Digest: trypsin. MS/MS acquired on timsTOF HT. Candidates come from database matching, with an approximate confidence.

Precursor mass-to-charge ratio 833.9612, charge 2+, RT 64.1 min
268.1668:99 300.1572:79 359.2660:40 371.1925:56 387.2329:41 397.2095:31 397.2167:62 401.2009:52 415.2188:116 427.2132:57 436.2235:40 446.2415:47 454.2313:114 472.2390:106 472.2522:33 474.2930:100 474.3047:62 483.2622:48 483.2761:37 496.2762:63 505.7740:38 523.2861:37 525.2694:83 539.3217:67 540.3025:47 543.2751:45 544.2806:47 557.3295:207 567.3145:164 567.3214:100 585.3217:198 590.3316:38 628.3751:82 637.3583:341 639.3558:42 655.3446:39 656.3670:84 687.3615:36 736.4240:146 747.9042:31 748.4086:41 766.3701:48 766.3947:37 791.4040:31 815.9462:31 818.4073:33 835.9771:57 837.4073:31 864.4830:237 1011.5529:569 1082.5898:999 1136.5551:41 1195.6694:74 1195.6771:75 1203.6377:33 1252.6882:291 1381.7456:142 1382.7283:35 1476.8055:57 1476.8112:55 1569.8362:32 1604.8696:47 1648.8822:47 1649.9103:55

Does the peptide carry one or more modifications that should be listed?
No, none to report.

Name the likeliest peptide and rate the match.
{"ATLEGIAFQVYDIVK": "99%"}

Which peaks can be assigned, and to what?
359.27 [y3 +IVK], 474.29 [y4 +D], 637.36 [y5 +Y], 736.42 [y6 +V], 864.48 [y7 +Q], 1011.55 [y8 +F], 1082.59 [y9 +A], 1195.67 [y10 +I], 1252.69 [y11 +G], 1381.75 [y12 +E], 747.90 [y13++ +L], 415.22 [b4], 472.24 [b5 +G], 585.32 [b6 +I], 656.37 [b7 +A], 1476.81 [y13-H2O], 268.17 [b3-H2O], 397.21 [b4-H2O], 454.23 [b5-H2O], 567.31 [b6-H2O], 557.33 [a6], 300.16 [int(LEG)], 371.19 [int(EGIA)], 401.20 [int(TLEG)], 446.24 [int(AFQV)], 748.41 [y13++ isotope]

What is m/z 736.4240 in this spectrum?
Identity of m/z 736.4240: y6 - the last 6 residues (VYDIVK), charge 1+.